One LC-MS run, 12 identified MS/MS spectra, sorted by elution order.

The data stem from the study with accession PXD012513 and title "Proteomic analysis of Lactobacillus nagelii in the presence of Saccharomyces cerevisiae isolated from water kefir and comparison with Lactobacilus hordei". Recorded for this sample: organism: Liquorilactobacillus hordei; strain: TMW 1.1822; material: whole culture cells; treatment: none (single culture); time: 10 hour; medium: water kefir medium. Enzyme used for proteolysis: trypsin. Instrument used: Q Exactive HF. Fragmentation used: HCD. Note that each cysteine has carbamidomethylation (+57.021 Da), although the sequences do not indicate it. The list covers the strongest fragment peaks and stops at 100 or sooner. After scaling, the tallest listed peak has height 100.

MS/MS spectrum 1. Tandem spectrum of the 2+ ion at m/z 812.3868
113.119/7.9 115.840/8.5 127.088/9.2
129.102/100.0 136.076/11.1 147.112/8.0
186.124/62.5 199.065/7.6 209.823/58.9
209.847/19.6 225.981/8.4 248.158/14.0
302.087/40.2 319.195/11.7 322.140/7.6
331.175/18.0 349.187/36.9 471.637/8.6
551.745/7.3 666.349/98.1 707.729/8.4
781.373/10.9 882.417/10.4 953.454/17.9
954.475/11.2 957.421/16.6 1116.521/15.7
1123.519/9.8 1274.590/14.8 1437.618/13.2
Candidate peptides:
1. GKYGTYATDPSYATK as its M+1 isotope (prob. 99%)
Elemental formula: C73H107N17O25
Monoisotopic mass: 1621.7624 Da
Intensity explained: 69%
Protein: Peptidoglycan hydrolase (BSQ49_00575, A0A3Q8C8C3)
Location: 280-294
Annotated peaks:
129.102 y1-H2O
666.349 y6
186.124 b2
349.187 b3
331.175 b3-H2O
953.454 y9
957.421 b9
1116.521 y10
1274.590 y12
248.158 y2
319.195 y3
136.076 Imm-Y
781.373 y7
882.417 y8
1123.519 b11-H2O
147.112 y1
322.140 internal YGT

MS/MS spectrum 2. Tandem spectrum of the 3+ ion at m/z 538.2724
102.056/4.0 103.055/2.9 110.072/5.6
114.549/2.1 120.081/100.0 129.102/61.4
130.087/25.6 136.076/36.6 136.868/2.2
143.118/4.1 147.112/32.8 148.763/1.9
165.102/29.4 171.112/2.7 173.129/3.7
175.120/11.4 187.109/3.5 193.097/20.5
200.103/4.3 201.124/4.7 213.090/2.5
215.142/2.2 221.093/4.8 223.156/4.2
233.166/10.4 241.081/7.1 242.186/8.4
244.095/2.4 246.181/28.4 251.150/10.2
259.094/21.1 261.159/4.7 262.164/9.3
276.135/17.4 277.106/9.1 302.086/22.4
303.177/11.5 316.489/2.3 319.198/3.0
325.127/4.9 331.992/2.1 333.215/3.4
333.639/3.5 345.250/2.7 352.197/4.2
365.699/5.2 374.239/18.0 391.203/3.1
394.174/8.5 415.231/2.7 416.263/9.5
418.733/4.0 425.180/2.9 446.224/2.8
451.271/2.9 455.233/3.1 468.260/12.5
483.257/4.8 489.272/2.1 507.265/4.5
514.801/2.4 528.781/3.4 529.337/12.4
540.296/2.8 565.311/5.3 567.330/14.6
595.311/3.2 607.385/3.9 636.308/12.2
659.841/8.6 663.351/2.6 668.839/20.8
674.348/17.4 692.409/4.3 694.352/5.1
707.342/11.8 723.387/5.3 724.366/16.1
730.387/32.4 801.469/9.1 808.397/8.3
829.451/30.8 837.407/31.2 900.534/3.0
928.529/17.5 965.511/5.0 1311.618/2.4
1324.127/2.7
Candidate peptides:
1. FQEELKYGQDAGVK as its M+1 isotope (prob. 99%)
Elemental formula: C72H110N18O24
Monoisotopic mass: 1610.7940 Da
Intensity explained: 46%
Protein: Acetolactate synthase large subunit (BSQ49_01410, A0A3Q8CL59)
Location: 483-496
Annotated peaks:
120.081 Imm-F
129.102 y1-H2O
136.076 Imm-Y
147.112 y1
837.407 y8
246.181 y2
130.087 y1-NH3
668.839 y12^2
374.239 y4
276.135 b2
674.348 y7
724.366 y13-NH3^2
659.841 y12-H2O^2
965.511 y9
483.257 y9^2
102.056 Imm-E
595.311 y11-H2O^2
244.095 internal DAG
489.272 y5

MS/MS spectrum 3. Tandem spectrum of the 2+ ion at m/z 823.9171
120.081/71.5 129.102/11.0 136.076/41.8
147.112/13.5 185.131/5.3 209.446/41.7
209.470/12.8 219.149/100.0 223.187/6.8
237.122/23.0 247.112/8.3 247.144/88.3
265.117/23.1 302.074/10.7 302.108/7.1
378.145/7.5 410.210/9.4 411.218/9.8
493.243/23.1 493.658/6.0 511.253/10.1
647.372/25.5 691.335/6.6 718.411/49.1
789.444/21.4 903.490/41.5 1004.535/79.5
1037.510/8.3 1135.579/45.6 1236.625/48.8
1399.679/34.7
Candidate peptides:
1. FVYTMTNAASTNVVK as its M+1 isotope (prob. 99%)
Elemental formula: C73H116N18O23S
Monoisotopic mass: 1644.8181 Da
Intensity explained: 86%
Protein: Helix-turn-helix domain-containing protein (BSQ49_03355, A0A3S6QN10)
Location: 218-232
Annotated peaks:
219.149 a2
247.144 b2
1004.535 y10
120.081 Imm-F
718.411 y7
1236.625 y12
1135.579 y11
136.076 Imm-Y
903.490 y9
1399.679 y13
647.372 y6
493.243 b4-H2O
265.117 internal YT
237.122 internal YT-CO
789.444 y8
147.112 y1
129.102 y1-H2O
511.253 b4
410.210 b3
691.335 y13-H2O^2

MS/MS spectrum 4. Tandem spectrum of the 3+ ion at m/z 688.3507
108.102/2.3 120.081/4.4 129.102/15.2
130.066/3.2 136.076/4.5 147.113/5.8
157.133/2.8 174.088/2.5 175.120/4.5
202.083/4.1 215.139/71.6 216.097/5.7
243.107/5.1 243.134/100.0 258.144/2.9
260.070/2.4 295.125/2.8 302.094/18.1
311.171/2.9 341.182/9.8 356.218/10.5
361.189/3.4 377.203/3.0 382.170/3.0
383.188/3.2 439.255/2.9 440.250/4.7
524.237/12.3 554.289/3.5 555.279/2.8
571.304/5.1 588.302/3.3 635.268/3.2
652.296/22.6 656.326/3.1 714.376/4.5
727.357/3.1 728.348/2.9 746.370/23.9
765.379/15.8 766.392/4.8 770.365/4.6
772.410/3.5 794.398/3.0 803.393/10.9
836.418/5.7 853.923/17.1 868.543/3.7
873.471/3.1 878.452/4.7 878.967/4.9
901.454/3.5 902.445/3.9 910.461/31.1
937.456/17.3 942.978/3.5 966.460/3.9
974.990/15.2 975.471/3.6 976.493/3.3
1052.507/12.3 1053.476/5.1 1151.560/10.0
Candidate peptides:
1. IELTNPDKVDTAIQM[Oxidation]TEK as its M+1 isotope (prob. 99%)
Elemental formula: C87H148N22O33S
Monoisotopic mass: 2061.0300 Da
Intensity explained: 79%
Protein: DhaL domain-containing protein (BSQ49_07610, A0A3S6QSD2)
Location: 491-508
Annotated peaks:
243.134 b2
215.139 a2
910.461 y16^2
746.370 y13^2
652.296 y5
937.456 y8
853.923 y15^2
765.379 y6
974.990 y17^2
129.102 y1-H2O
524.237 y4
803.393 y14^2
356.218 b3
1151.560 y10
341.182 internal PDK
147.113 y1
836.418 y7
216.097 internal TN
571.304 b5
440.250 internal PDKV
714.376 y13-CH4SO^2
966.460 y17-NH3^2
901.454 y16-H2O^2
554.289 b5-NH3
942.978 y17-CH4SO^2
588.302 y5-CH4SO
383.188 y6^2
130.066 y2-NH3^2
635.268 y5-NH3
656.326 internal PDKVDT
873.471 y8-CH4SO
794.398 y14-H2O^2
377.203 y3
258.144 y2-H2O
439.255 b4-H2O
555.279 internal PDKVD

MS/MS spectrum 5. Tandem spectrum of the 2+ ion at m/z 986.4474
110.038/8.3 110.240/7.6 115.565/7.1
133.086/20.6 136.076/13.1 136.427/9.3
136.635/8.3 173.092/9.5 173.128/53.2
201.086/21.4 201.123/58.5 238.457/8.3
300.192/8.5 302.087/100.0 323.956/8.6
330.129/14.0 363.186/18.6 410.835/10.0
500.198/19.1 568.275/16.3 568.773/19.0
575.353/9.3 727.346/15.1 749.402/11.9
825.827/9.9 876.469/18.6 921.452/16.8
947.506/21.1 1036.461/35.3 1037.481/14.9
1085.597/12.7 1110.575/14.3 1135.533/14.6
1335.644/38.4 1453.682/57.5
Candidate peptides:
1. AEETSPDMYASVDLVTDK as its M+1 isotope (prob. 90%)
Elemental formula: C83H131N19O34S
Monoisotopic mass: 1969.8827 Da
Intensity explained: 30%
Protein: Ribosome hibernation promoting factor (hpf, A0A3Q8C8Y2)
Location: 67-84
Annotated peaks:
1453.682 y13
201.086 b2
947.506 y9
500.198 b5-H2O
363.186 y3
876.469 y8
727.346 y13^2
1110.575 y10
330.129 b3
136.076 Imm-Y
173.092 a2

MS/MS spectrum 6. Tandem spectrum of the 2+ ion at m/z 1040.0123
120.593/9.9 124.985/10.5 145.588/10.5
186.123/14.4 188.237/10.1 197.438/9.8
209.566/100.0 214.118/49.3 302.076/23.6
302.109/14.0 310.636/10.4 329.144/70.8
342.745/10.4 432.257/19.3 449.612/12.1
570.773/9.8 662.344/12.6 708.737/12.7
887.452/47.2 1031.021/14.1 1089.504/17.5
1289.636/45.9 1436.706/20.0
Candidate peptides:
1. NVDIAQFSLSDSPVGDKER as its M+2 isotope (prob. 85%)
Elemental formula: C88H141N25O33
Monoisotopic mass: 2076.0124 Da
Intensity explained: 51%
Protein: Carbohydrate kinase PfkB domain-containing protein (BSQ49_12375, A0A3Q8CAV6)
Location: 165-183
Annotated peaks:
329.144 b3
214.118 b2
887.452 y8
1289.636 y12
1436.706 y13
432.257 y3
1089.504 y10
186.123 a2

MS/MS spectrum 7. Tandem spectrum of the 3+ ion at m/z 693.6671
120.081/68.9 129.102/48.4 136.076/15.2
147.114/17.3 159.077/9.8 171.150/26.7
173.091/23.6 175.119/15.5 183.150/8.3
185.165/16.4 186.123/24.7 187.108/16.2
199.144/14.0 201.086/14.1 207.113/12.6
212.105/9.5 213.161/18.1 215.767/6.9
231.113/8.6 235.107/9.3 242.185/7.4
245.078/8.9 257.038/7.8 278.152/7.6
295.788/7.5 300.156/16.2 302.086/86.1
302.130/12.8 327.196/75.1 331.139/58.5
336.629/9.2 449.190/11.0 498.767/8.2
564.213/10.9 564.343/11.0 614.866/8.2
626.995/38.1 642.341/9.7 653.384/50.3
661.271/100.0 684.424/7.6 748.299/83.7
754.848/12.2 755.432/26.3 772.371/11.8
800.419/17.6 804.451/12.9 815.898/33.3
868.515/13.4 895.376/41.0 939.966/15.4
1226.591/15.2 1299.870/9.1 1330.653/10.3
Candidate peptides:
1. LKN[Deamidated]GEIVLADEFSPDNCR as its M+1 isotope (prob. 90%)
Elemental formula: C88H140N24O32S
Monoisotopic mass: 2076.9786 Da
Intensity explained: 37%
Protein: Phosphoribosylaminoimidazole-succinocarboxamide synthase (purC, A0A3Q8C907)
Location: 181-198
Annotated peaks:
661.271 y5
748.299 y6
120.081 Imm-F
331.139 y5^2
895.376 y7
755.432 b7
300.156 internal GEI
175.119 y1
868.515 b8
449.190 y3
564.213 y4
242.185 b2

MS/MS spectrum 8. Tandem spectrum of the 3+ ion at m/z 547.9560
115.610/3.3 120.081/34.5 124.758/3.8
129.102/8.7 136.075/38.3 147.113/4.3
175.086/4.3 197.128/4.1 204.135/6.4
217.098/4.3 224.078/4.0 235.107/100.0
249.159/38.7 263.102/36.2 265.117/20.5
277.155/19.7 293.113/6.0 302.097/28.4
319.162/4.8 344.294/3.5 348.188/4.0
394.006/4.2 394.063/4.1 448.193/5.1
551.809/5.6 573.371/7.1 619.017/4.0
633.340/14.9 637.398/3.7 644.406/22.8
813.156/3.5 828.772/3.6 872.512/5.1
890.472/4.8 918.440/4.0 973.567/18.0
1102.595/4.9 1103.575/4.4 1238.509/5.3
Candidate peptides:
1. DFLYETDIAAINKK as its M+1 isotope (prob. 99%)
Elemental formula: C75H117N17O24
Monoisotopic mass: 1639.8457 Da
Intensity explained: 76%
Protein: Phosphopantetheine adenylyltransferase (coaD, A0A3Q8C9T2)
Location: 94-107
Annotated peaks:
235.107 a2
249.159 internal LY-CO
136.075 Imm-Y
263.102 b2
120.081 Imm-F
644.406 y6
265.117 internal YE-CO
277.155 internal LY
973.567 y9
633.340 y11^2
129.102 y1-H2O
573.371 y5
293.113 internal YE
551.809 y10^2
872.512 y8
147.113 y1
348.188 a3

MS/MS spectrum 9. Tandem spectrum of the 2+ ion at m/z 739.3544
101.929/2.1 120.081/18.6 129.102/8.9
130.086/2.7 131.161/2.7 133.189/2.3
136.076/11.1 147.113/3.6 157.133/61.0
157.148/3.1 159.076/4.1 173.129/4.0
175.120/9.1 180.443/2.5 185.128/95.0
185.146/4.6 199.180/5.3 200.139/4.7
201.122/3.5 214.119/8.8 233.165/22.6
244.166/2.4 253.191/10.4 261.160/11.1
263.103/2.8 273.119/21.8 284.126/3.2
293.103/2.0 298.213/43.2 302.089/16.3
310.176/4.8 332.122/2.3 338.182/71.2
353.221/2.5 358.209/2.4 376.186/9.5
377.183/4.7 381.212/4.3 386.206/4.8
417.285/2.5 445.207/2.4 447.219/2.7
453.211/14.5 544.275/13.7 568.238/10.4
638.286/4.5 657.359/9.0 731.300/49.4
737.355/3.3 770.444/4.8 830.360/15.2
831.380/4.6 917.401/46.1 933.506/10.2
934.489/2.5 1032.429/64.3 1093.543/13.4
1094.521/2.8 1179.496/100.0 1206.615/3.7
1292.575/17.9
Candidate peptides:
1. ALIFDSVYDDYR as its M+1 isotope (prob. 99%)
Elemental formula: C68H97N15O22
Monoisotopic mass: 1475.6933 Da
Intensity explained: 75%
Annotated peaks:
1179.496 y9
185.128 b2
338.182 y2
1032.429 y8
157.133 a2
731.300 y5
917.401 y7
298.213 b3
233.165 internal IF-CO
120.081 Imm-F
1292.575 y10
830.360 y6
453.211 y3
136.076 Imm-Y
261.160 internal IF
568.238 y4
376.186 internal IFD
175.120 y1
638.286 y10-NH3^2
263.103 internal FD

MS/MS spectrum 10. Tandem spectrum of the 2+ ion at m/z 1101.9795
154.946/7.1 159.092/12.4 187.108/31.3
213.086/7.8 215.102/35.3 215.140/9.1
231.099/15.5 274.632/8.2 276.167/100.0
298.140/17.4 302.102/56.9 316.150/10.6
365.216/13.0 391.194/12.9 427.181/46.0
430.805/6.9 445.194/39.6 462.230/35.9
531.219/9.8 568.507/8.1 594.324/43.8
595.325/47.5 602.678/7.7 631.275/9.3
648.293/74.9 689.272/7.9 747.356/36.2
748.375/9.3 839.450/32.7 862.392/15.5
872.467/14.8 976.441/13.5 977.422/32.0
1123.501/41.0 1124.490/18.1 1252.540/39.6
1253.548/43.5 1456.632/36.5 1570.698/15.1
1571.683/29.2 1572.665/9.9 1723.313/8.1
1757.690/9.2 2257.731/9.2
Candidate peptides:
1. DVTEWNGFEFNDVGEADTR as its M+2 isotope (prob. 95%)
Elemental formula: C95H133N25O36
Monoisotopic mass: 2199.9345 Da
Intensity explained: 63%
Protein: Oxidoreductase (BSQ49_08400, A0A3Q8CMA5)
Location: 193-211
Annotated peaks:
276.167 y2
648.293 y6
427.181 b4-H2O
1253.548 y11 iso1
1123.501 y10
445.194 b4
1252.540 y11
1456.632 y13
747.356 y7
462.230 y4
215.102 b2
187.108 a2
298.140 b3-H2O
231.099 internal TE
862.392 y8
976.441 y9
391.194 y3
159.092 Imm-W
316.150 b3
531.219 internal TEWN
631.275 b5
213.086 internal TE-H2O

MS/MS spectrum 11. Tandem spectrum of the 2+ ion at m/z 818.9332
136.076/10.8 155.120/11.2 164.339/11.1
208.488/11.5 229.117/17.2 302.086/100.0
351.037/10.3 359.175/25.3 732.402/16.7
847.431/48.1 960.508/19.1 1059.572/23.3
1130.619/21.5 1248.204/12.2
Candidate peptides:
1. MINFAVIDLGSNSVR as its M+1 isotope (prob. 90%)
Elemental formula: C71H118N20O22S
Monoisotopic mass: 1634.8450 Da
Intensity explained: 51%
Protein: Exopolyphosphatase (BSQ49_04575, A0A3S6QNK2)
Location: 1-15
Annotated peaks:
847.431 y8
359.175 b3
1059.572 y10
1130.619 y11
960.508 y9
229.117 internal ID
732.402 y7

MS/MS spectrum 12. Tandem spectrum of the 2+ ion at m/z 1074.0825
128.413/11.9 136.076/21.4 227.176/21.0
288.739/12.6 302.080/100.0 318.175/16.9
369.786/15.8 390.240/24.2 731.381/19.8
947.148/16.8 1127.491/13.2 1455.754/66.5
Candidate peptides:
1. LLYLSTPANITEVWVQGNK as its M+1 isotope (prob. 90%)
Elemental formula: C99H156N24O29
Monoisotopic mass: 2145.1470 Da
Intensity explained: 50%
Protein: Guanine deaminase (BSQ49_09050, A0A3Q8CA90)
Location: 430-448
Annotated peaks:
1455.754 y13
390.240 b3
136.076 Imm-Y
227.176 b2
731.381 y6
318.175 y3